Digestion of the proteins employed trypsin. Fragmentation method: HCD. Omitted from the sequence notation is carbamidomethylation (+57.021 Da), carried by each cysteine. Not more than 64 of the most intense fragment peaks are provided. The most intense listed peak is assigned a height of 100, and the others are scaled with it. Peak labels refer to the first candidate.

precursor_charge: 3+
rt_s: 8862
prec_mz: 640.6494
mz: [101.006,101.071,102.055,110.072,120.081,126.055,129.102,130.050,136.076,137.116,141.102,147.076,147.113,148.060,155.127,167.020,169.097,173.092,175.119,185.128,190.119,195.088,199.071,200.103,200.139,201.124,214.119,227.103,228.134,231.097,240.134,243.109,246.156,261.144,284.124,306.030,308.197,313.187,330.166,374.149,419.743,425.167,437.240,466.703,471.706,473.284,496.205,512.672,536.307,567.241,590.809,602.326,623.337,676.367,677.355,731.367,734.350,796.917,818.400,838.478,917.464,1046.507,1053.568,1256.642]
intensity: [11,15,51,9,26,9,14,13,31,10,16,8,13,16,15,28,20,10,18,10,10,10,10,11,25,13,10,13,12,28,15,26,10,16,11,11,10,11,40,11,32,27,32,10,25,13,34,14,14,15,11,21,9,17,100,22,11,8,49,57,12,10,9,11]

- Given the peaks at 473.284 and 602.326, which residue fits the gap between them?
  A residue mass of 129.043, that of glutamate (E), matches the observed gap of 129.042.

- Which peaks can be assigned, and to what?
  Q immonium (101.071) | E immonium (102.055) | y1 (175.119) | b2 (199.071) | PAA internal (240.134) | y2 (246.156) | PPL internal (308.197) | b4 (425.167) | PPLE internal (437.240) | y4 (473.284) | b5 (496.205) | PPLEV internal (536.307) | b6 (567.241) | y5 (602.326) | PPLEVS internal (623.337) | y12++ (677.355) | y6 (731.367) | y15++ (796.917) | y7 (818.400) | y8 (917.464) | y9 (1046.507) | y11 (1256.642)

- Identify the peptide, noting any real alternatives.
  (pyro)-QSEPAAPPLEVSEEQVAR, 99%